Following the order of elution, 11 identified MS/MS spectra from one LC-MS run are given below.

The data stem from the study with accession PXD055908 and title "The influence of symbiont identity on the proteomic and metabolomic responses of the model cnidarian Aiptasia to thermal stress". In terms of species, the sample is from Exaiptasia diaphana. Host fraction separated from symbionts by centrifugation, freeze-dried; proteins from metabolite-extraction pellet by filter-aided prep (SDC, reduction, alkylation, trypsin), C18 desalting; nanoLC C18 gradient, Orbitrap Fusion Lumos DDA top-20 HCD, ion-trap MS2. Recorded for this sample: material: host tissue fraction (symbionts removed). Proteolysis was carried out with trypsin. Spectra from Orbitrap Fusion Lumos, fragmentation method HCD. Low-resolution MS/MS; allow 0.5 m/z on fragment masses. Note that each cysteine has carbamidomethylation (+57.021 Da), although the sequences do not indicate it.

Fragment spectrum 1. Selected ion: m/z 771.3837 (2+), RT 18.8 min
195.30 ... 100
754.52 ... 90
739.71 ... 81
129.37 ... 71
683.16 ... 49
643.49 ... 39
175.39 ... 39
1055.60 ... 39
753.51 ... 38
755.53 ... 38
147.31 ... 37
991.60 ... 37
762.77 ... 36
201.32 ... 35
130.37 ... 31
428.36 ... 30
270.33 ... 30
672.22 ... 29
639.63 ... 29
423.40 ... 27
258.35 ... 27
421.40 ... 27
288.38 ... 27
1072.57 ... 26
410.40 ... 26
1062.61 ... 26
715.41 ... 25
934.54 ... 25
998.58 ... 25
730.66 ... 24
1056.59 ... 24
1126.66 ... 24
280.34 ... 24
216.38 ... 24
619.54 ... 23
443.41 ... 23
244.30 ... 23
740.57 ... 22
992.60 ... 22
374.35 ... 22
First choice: ISSQAGPHEVLM[+15.9949]EK
Match probability: 99%
Competing matches: n/a
Matched intensity: 29%
Cleavages seen: 7 of 13
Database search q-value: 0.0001
Neutral mass: 1540.753 Da
Peak assignments: y1-H2O (129.37); y1 (147.31); b2 (201.32); y2-H2O (258.35); b3-H2O (270.33); b3 (288.38); y3 (423.40); precursor-H2O++ (762.77); y8 (998.58); y9 (1055.60); y9 13C (1056.59); y10 (1126.66)

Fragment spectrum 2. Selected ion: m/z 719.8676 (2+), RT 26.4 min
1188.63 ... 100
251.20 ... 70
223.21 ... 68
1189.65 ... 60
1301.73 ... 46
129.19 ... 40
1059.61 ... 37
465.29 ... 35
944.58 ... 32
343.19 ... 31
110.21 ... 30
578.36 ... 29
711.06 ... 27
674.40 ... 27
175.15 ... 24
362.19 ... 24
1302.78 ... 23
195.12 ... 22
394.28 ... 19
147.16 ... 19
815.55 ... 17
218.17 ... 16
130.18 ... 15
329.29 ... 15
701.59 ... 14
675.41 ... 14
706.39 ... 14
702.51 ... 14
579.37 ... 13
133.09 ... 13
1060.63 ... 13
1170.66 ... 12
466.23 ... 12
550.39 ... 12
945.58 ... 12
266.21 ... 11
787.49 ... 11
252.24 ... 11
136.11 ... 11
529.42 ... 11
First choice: HLEDENATLLQR
Match probability: 99%
Competing matches: n/a
Matched intensity: 58%
Cleavages seen: 8 of 11
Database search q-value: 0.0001
Neutral mass: 1437.721 Da
Peak assignments: y1 (175.15); a2 (223.21); b2 (251.20); b3-H2O (362.19); y4 (529.42); y6 (701.59); precursor-H2O++ (711.06); y7 (815.55); y8 (944.58); y8 13C (945.58); y9 (1059.61); y9 13C (1060.63); y10-H2O (1170.66); y10 (1188.63); y10 13C (1189.65); y11 (1301.73); y11 13C (1302.78)

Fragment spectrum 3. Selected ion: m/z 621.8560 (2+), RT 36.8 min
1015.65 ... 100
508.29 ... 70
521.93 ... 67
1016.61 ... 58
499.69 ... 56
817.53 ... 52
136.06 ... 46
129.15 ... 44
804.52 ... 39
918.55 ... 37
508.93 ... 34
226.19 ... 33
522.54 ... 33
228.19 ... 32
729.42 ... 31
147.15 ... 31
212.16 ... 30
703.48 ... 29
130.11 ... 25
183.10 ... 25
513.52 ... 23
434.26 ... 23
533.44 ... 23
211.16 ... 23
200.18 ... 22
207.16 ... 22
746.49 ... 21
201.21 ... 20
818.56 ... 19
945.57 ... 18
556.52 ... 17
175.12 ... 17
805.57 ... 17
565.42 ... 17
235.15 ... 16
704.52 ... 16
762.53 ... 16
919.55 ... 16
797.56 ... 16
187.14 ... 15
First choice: INPNTGLVSSLK
Match probability: 99%
Competing matches: n/a
Matched intensity: 49%
Cleavages seen: 8 of 11
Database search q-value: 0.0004
Neutral mass: 1241.697 Da
Peak assignments: y1-H2O (129.15); y1 (147.15); a2 (200.18); b2-NH3 (211.16); b2 (228.19); y4 (434.26); y10++ (508.29); y5 (533.44); y11-H2O++ (556.52); y11++ (565.42); y7 (703.48); y7 13C (704.52); y8 (804.52); y8 13C (805.57); y9 (918.55); y9 13C (919.55); y10 (1015.65); y10 13C (1016.61)

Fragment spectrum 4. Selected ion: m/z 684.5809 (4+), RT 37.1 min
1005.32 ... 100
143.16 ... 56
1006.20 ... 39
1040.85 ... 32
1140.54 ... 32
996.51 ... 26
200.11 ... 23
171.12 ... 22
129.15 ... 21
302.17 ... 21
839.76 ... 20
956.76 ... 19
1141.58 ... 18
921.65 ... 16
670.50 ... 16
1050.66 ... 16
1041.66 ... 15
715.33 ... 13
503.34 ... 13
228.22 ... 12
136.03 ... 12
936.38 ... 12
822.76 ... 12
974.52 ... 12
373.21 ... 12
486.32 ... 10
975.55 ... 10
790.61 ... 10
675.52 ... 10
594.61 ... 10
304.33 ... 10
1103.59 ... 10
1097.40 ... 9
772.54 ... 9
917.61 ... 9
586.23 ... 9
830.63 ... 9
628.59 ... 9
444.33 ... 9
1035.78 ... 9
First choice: AVADDALAPAYVSNHHEGTTPDSLQR
Match probability: 90%
Competing matches: n/a
Matched intensity: 52%
Cleavages seen: 11 of 25
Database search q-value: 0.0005
Neutral mass: 2734.294 Da
Peak assignments: imm Y (136.03); a2 (143.16); b2 (171.12); y4-NH3 (486.32); y4 (503.34); y18+++ (670.50); y6 (715.33); y15-H2O++ (830.63); y15++ (839.76); y8 (917.61); y17++ (956.76); y9 (974.52); y18++ (1005.32); y19++ (1040.85); b21-H2O++ (1050.66); y20++ (1097.40); y10 (1103.59)

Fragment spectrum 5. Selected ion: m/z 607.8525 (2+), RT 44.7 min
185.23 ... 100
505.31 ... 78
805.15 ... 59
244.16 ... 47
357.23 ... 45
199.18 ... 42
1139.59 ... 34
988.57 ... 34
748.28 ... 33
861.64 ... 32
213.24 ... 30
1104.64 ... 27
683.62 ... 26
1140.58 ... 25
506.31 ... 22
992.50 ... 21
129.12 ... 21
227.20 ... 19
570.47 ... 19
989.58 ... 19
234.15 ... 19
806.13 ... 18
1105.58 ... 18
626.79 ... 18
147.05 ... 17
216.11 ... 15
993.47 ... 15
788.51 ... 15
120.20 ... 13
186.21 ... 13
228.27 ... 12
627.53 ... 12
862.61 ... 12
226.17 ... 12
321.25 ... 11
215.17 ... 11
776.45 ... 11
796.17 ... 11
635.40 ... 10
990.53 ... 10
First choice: IITVDQGDILK
Match probability: 90%
Competing matches: n/a
Matched intensity: 17%
Cleavages seen: 3 of 10
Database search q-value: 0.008
Neutral mass: 1213.690 Da
Peak assignments: y1-H2O (129.12); y1 (147.05); a2 (199.18); b2 (227.20); y7 (788.51); y9 (988.57); y9 13C (989.58)

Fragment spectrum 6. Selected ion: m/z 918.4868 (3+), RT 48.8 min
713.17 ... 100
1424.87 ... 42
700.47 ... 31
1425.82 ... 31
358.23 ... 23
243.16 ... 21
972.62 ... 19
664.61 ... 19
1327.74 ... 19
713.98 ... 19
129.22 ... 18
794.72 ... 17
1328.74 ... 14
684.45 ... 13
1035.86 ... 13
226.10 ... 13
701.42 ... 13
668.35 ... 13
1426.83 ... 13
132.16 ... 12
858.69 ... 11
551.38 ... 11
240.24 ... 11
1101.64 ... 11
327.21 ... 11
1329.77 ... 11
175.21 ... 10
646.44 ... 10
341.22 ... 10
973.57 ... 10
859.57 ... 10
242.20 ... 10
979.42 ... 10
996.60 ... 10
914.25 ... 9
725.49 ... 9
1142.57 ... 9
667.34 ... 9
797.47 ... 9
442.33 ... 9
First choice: NQDLNVLLQKYPPEEGSKPESVIR
Match probability: 99%
Competing matches: n/a
Matched intensity: 74%
Cleavages seen: 13 of 23
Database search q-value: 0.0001
Neutral mass: 2752.439 Da
Peak assignments: y1 (175.21); b2-NH3 (226.10); b2 (243.16); b3-NH3 (341.22); b3 (358.23); y10++ (551.38); y12++ (664.61); b6-NH3 (667.34); b6 (684.45); y6 (700.47); y6 13C (701.42); y13++ (713.17); y14++ (794.72); b7 (797.47); y15++ (858.69); y9 (972.62); y9 13C (973.57); y17++ (979.42); y18++ (1035.86); y10 (1101.64); y20++ (1142.57); y12 (1327.74); y12 13C (1328.74); y13 (1424.87); y13 13C (1425.82)

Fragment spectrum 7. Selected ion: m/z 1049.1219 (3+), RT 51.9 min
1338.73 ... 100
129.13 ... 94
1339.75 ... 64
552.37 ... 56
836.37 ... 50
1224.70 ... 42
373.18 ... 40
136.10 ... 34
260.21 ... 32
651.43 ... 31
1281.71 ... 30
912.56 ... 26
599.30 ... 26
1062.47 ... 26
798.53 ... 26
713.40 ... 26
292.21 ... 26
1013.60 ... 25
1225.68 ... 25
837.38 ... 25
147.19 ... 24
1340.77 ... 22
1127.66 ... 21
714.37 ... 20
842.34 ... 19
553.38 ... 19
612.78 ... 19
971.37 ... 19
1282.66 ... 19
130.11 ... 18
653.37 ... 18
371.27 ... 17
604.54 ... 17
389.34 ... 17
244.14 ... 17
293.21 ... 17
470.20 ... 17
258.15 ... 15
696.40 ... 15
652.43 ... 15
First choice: GDYKPCDPENEENCVGGPNTNFVYEIK
Match probability: 99%
Competing matches: n/a
Matched intensity: 73%
Cleavages seen: 15 of 26
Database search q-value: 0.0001
Neutral mass: 3144.344 Da
Peak assignments: y1-H2O (129.13); imm Y (136.10); y1 (147.19); y2 (260.21); y3-H2O (371.27); y3 (389.34); y4 (552.37); y4 13C (553.38); y10++ (612.78); y5 (651.43); y5 13C (652.43); b11++ (653.37); y6 (798.53); b7 (836.37); b7 13C (837.38); y7 (912.56); y8 (1013.60); b9 (1062.47); y9 (1127.66); y10 (1224.70); y10 13C (1225.68); y11 (1281.71); y11 13C (1282.66); y12 (1338.73); y12 13C (1339.75)

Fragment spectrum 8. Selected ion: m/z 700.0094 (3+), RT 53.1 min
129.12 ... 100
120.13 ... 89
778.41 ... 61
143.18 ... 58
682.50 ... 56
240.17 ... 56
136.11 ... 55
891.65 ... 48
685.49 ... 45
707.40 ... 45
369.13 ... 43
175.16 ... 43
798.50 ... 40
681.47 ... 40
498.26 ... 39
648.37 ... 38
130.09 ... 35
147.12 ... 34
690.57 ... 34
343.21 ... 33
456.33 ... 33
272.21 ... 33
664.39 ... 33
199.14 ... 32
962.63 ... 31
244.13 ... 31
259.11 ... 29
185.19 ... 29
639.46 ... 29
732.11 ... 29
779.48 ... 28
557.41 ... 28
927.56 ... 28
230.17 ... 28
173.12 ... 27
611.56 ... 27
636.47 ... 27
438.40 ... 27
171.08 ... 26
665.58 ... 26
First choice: AVFSCAADADQALAAINHPR
Match probability: 90%
Competing matches: n/a
Matched intensity: 30%
Cleavages seen: 6 of 19
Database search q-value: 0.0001
Neutral mass: 2097.006 Da
Peak assignments: imm F (120.13); a2 (143.18); b2 (171.08); y1 (175.16); y2 (272.21); y5 (636.47); y6 or b7 (707.40); y14++ or b15++ (732.11); y7 (778.41); y7 13C (779.48); y9 (962.63)

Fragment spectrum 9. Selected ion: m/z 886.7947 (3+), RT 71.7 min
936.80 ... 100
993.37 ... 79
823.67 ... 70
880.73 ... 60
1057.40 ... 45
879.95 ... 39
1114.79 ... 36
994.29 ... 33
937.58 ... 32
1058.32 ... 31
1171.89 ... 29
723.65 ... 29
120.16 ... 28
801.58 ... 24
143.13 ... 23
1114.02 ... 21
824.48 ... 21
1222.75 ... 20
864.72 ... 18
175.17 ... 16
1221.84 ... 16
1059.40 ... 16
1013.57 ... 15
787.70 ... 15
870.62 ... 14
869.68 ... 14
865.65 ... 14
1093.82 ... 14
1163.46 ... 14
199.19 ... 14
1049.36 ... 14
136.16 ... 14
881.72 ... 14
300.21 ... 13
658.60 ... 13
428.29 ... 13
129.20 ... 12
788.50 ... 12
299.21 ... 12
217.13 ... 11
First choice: DTTNNQLLIAEERFPDLVSVVER
Match probability: 99%
Competing matches: n/a
Matched intensity: 51%
Cleavages seen: 9 of 22
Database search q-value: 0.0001
Neutral mass: 2657.362 Da
Peak assignments: imm F (120.16); y1 (175.17); b2-H2O (199.19); b2 (217.13); b3-H2O (300.21); y12++ (723.65); y7 (801.58); y14++ or b14++ (823.67); y15++ (879.95); y16++ (936.80); y17++ (993.37); y9 or b9 (1013.57); y18++ (1057.40); y19++ (1114.02); y21++ (1221.84)

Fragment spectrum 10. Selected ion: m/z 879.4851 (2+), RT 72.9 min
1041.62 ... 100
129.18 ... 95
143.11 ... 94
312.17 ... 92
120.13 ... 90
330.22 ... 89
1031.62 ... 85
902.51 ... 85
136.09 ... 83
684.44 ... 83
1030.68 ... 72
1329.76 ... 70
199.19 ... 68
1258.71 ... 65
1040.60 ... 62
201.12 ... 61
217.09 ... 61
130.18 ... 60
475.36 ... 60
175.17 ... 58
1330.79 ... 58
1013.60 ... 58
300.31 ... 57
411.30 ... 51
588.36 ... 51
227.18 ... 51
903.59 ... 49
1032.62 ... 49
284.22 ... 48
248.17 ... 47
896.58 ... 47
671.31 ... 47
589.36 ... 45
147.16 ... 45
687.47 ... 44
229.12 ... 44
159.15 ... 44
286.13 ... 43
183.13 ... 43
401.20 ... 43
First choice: ESIVADLQSQVINLTK
Match probability: 99%
Competing matches: n/a
Matched intensity: 41%
Cleavages seen: 11 of 15
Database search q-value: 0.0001
Neutral mass: 1756.956 Da
Peak assignments: y1-H2O (129.18); y1 (147.16); b2 (217.09); y2 (248.17); b3-H2O (312.17); b3 (330.22); b4-H2O (411.30); y4 (475.36); y5 (588.36); y6 (687.47); y8 (902.51); y8 13C (903.59); y9 (1030.68); y11 (1258.71); y12 (1329.76); y12 13C (1330.79)

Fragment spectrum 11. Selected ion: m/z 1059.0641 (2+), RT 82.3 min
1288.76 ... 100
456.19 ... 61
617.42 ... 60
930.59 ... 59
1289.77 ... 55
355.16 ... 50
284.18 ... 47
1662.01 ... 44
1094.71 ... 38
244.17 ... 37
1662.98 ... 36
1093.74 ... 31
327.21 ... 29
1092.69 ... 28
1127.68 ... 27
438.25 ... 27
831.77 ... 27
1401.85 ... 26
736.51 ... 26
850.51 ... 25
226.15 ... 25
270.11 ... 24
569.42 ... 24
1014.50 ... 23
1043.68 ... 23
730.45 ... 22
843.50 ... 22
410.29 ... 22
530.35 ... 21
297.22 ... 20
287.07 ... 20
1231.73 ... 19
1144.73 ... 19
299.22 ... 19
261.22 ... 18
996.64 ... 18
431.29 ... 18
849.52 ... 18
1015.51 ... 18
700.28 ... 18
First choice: [+42.0106]-SGPATPYIGSTISLISNAGIR
Match probability: 99%
Competing matches: n/a
Matched intensity: 62%
Cleavages seen: 13 of 20
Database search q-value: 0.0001
Neutral mass: 2116.114 Da
Peak assignments: b3 (284.18); a4 (327.21); b4 (355.16); b5-H2O (438.25); b5 (456.19); y5 (530.35); y6 (617.42); y7 (730.45); y16++ (831.77); y8 (843.50); y9 (930.59); y10 (1043.68); y11-NH3 (1127.68); y11 (1144.73); y12 (1231.73); y13 (1288.76); y13 13C (1289.77); y14 (1401.85); y16 (1662.01); y16 13C (1662.98)